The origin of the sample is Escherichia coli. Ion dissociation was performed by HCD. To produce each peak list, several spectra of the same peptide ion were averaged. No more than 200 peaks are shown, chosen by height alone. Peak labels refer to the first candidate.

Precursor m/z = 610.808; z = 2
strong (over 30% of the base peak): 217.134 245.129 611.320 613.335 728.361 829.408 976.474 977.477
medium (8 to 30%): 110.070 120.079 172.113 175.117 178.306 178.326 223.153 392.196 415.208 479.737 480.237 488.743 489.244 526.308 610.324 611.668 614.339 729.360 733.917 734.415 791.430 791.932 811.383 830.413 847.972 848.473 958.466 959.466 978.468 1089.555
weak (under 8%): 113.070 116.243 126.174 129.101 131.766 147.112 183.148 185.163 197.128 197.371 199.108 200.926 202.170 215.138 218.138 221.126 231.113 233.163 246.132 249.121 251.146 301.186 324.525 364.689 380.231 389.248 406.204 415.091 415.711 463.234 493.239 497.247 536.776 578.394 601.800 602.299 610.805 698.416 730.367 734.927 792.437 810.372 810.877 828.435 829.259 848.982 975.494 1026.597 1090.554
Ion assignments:
- 175.117: y1+ +R
- 389.248: y3+ +TI
- 526.308: y4+ +H
- 613.335: y5+ +S
- 728.361: y6+ +N(deam)
- 829.408: y7+ +T
- 415.208: y7++
- 976.474: y8+ +F
- 488.743: y8++
- 1089.555: y9+ +L
- 245.129: b2+ +ML
- 392.196: b3+ +F
- 493.239: b4+ +T
- 406.204: y7-H2O++
- 958.466: y8-H2O+
- 479.737: y8-H2O++
- 217.134: a2+
- 601.800: prec-H2O++
- 610.805: prec++
- 197.128: internal-TI-H2O
- 215.138: internal-TI
- 221.126: internal-FT-CO
- 231.113: internal-FT-H2O
- 249.121: internal-FT
- 110.070: imm H
- 120.079: imm F
- 218.138: a2+ iso1
- 246.132: b2+ iso1
- 415.711: y7++ iso1
- 480.237: y8-H2O++ iso1
- 489.244: y8++ iso1
- 602.299: prec-H2O++ iso1
- 614.339: y5+ iso1
- 729.360: y6+ iso1
- 730.367: y6+ iso2
- 830.413: y7+ iso1
- 959.466: y8-H2O+ iso1
- 977.477: y8+ iso1
- 978.468: y8+ iso2
- 1090.554: y9+ iso1
Match: MLFTN(deam)SHTIR, probability 99%
PTMs: deamidation on N5
Monoisotopic mass: 1219.6019 Da
Cleavages seen: 8 of 9
Residues the ladder does not order: T8-I9